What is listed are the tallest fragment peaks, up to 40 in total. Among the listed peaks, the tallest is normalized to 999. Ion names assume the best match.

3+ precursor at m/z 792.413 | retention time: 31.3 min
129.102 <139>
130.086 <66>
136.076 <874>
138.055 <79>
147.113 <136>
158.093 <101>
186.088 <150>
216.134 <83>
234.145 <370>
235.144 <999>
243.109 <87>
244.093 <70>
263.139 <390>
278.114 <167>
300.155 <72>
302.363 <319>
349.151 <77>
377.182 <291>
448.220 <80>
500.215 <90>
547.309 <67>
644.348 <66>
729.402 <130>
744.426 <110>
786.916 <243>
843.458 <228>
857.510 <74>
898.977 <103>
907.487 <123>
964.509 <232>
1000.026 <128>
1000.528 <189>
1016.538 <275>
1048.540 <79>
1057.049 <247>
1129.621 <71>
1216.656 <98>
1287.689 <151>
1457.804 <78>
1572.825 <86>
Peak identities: {"y(1)": 147.113, "y(2)": 234.145, "y(5)": 547.309, "y(9)": 1016.538, "y(10)": 1129.621, "y(11)": 1216.656, "y(12)": 1287.689, "y(12) 2+": 644.348, "y(14)": 1457.804, "y(14) 2+": 729.402, "y(15)": 1572.825, "y(15) 2+": 786.916, "y(16) 2+": 843.458, "y(17) 2+": 907.487, "y(18) 2+": 964.509, "y(19) 2+": 1000.026, "y(20) 2+": 1057.049, "b(2)": 263.139, "b(3)": 377.182, "b(4)": 448.220, "y(1)-H2O": 129.102, "y(1)-NH3": 130.086, "y(2)-H2O": 216.134, "y(17)-NH3 2+": 898.977, "y(20)-NH3 2+": 1048.540, "a(2)": 235.144, "internal NA-CO": 158.093, "internal NA": 186.088, "internal NQ": 243.109, "internal YN": 278.114, "internal IDA": 300.155, "internal YNA": 349.151, "Y immonium": 136.076, "y(19) 2+ iso1": 1000.528}
Hits:
- VYNANQIDAVASLPTRDEAISK, 0.99
Mods: none; Theoretical neutral mass: 2374.2129 Da; Explained intensity: 90%; Backbone bonds with an ion: 14 of 21; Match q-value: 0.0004; From protein: Large ribosomal subunit protein uL10 (rplJ, Q5ZYQ2); Location: 117-138; Organism: Legionella pneumophila; Observed mass: 2374.217 Da

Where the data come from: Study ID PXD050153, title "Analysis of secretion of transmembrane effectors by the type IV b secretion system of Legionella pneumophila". This sample is of Legionella pneumophila origin. Proteins were digested with trypsin. These are HCD spectra acquired on Q Exactive.